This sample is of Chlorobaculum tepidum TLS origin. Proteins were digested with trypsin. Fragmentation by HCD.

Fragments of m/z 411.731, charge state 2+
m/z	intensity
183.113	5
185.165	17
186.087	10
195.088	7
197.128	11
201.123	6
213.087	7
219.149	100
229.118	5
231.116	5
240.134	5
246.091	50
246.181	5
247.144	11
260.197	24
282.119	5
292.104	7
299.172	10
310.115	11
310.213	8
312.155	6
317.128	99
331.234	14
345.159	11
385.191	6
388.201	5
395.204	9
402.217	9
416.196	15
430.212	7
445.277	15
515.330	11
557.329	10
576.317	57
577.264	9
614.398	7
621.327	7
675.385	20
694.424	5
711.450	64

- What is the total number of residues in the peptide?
  7 residues long.

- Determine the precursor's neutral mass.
  Neutral mass = 2 × (m/z − 1.00728) = 821.447 Da.

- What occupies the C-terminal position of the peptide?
  Lysine [K].

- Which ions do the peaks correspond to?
  219.149 (a2), 317.128 (int. MNA), 576.317 (y5), 260.197 (y2), 675.385 (y6), 445.277 (y4), 416.196 (int. VMNA), 331.234 (y3), 247.144 (b2), 345.159 (int. VMN), 299.172 (int. NAI), 430.212 (int. MNAI)

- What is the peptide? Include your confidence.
  FVMNAIK
Confidence: 0.99

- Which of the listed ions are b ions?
  b2.

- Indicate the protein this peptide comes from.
  Uncharacterized protein (CT1940, Q8KB51), residues 300 to 306.

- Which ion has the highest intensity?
  The peak at m/z 219.149 is the ion a2, which here means the first 2 residues (FV), charge 1+, minus CO.

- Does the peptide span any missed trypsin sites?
  Zero.